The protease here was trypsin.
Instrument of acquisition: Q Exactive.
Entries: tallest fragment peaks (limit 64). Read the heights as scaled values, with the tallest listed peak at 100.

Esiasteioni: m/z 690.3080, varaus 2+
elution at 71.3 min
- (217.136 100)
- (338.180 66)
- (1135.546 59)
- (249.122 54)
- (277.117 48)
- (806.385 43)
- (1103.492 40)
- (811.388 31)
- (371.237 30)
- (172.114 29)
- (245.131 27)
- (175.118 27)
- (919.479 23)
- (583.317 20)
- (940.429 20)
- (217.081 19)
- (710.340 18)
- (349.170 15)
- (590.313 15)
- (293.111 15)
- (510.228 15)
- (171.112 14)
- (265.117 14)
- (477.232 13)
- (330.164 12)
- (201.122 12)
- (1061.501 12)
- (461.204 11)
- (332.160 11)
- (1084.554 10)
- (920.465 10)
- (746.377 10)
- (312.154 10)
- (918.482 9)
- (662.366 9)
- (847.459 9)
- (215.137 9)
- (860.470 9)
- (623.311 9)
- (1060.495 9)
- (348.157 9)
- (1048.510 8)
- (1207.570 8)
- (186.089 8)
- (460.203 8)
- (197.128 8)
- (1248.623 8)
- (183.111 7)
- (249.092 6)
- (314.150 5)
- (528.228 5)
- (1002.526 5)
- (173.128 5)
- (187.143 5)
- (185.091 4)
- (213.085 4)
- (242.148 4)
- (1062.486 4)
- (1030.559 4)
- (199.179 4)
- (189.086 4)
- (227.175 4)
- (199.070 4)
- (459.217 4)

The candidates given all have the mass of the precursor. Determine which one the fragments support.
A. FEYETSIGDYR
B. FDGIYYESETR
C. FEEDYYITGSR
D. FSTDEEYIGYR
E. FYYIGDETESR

(A)

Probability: 0.99
Ions assigned: y(1) 175.118; a(2) 249.122; b(2) 277.117; y(2) 338.180; y(4) 510.228; y(5) 623.311; y(6) 710.340; y(7) 811.388; y(8) 940.429; y(9) 1103.492